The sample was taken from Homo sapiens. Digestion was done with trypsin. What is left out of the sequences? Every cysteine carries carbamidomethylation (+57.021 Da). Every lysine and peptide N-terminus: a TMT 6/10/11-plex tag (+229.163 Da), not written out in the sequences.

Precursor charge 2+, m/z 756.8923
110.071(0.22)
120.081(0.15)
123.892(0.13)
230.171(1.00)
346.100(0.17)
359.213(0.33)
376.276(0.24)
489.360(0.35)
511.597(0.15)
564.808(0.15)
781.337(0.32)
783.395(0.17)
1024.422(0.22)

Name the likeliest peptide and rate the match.
  EFCDQDLK [99%]

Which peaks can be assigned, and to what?
tag ion: 230.171
y2: 489.360
b1: 359.213
b4: 781.337
y1: 376.276
b6: 1024.422
imm. F: 120.081

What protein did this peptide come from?
Cyclin-dependent kinase 5 (CDK5, Q00535), residues 81 to 88.

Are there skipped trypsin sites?
None present.